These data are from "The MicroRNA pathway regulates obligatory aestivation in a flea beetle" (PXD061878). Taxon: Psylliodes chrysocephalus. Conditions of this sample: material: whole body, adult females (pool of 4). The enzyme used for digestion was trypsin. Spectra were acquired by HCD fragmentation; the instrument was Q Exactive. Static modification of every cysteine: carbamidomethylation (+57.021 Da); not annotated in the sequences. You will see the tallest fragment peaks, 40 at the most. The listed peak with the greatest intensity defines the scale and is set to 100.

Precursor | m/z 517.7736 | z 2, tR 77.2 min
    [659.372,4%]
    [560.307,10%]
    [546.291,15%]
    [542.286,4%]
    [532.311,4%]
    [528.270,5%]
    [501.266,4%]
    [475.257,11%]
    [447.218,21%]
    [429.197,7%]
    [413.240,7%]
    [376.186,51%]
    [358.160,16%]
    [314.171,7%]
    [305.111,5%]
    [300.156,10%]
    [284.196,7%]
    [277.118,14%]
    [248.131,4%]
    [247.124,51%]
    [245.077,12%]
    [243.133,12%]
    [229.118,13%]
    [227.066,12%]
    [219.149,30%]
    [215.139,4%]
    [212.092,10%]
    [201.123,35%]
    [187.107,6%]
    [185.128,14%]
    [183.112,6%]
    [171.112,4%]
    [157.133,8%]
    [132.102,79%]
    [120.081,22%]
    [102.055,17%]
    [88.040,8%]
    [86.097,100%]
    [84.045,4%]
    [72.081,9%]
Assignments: 72.081 -> Imm-V, 84.045 -> Imm-E-H2O, 86.097 -> Imm-L/I, 88.040 -> Imm-D, 102.055 -> Imm-E, 120.081 -> Imm-F, 132.102 -> y1, 157.133 -> int(AL-CO), 171.112 -> int(VA), 185.128 -> int(AL), 215.139 -> int(LE-CO), 219.149 -> a2, 227.066 -> int(ED-H2O), 229.118 -> y2-H2O, 243.133 -> int(LE), 245.077 -> int(ED), 247.124 -> y2, 277.118 -> int(FE), 284.196 -> int(VAL), 300.156 -> int(EVA), 314.171 -> int(ALE), 358.160 -> y3-H2O, 376.186 -> b3, 413.240 -> int(EVAL), 429.197 -> int(ALED), 475.257 -> b4, 542.286 -> y5-H2O, 546.291 -> b5, 659.372 -> b6
ID: VFEVALEDI
Estimated confidence: 0.99
Bond coverage: 6 of 8; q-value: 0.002; Organism: Psylliodes chrysocephalus